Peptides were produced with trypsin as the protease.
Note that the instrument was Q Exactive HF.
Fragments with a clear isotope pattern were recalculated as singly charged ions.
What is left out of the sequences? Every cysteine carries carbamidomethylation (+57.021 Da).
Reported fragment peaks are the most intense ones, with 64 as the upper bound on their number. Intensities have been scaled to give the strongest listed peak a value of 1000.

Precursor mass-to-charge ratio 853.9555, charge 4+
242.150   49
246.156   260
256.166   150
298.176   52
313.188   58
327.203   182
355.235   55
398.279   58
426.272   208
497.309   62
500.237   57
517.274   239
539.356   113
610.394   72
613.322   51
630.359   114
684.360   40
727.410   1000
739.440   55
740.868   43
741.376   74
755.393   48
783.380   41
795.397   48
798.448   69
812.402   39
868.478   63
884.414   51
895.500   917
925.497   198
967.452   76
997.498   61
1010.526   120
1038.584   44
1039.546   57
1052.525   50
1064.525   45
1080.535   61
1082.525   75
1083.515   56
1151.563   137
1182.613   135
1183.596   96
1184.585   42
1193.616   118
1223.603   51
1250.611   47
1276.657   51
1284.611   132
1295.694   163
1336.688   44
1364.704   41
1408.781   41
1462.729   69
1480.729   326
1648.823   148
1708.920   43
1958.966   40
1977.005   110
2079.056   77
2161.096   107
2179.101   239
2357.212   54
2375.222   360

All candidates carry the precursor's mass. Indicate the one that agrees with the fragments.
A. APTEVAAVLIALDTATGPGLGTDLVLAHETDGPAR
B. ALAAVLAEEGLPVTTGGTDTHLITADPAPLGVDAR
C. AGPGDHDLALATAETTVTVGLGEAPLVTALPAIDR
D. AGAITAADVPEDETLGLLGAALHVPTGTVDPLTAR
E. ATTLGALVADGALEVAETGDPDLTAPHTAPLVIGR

Candidate B. b and y ions with a match: 2 for A, 22 for B, 0 for C, 2 for D and 0 for E.

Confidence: 99%
Annotated peaks: 727.41 [y7]; 895.50 [y9]; 2375.22 [y24]; 246.16 [y2]; 2179.10 [y22]; 517.27 [y5]; 426.27 [b5]; 925.50 [b10]; 327.20 [b4]; 1295.69 [y13]; 256.17 [b3]; 1182.61 [y12]; 1010.53 [y10]; 630.36 [y6]; 539.36 [b6]; 1977.01 [y20]; 2161.10 [y22-18]; 610.39 [b7]; 798.45 [y8]; 868.48 [b9]; 398.28 [a5]; 355.24 [internal-LAAV]; 739.44 [b8]; 2357.21 [y24-18]; 298.18 [internal-PVT]; 242.15 [internal-AAV]; 1038.58 [b11]; 1408.78 [y14]